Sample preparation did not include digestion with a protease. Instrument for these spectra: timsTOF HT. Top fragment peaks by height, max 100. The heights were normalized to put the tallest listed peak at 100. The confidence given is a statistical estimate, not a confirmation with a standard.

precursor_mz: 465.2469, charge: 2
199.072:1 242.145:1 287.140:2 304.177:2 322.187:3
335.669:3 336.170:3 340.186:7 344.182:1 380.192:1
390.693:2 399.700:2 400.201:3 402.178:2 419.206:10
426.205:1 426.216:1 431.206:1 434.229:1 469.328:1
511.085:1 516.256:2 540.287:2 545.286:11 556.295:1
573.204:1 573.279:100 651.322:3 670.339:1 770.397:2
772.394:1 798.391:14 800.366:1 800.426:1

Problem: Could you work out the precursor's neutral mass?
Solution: Mass (neutral) 928.479 Da, computed as (m/z − 1.00728) × 2.

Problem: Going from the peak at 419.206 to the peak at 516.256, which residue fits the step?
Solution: Difference 97.050, in line with proline (P) (residue mass 97.053).

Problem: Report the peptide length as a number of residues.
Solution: Its length is 8 residues.

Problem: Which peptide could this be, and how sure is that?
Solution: FRDPGPQL, 99%

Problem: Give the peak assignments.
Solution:
287.140 b5^2
304.177 b2
335.669 b6^2
340.186 y3-NH3
380.192 int. PGPQ
390.693 b7-H2O^2
399.700 b7^2
402.178 b3-NH3
419.206 b3
516.256 b4
545.286 a5
573.279 b5
670.339 b6
770.397 a7
798.391 b7

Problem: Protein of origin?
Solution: Chromogranin-A (Chga, P26339), residues 395 to 402.

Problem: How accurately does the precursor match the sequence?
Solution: We calculate m/z 465.2456, so the error is +2.8 ppm.

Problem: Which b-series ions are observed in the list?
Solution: b2, b3, b4, b5, b6 and b7.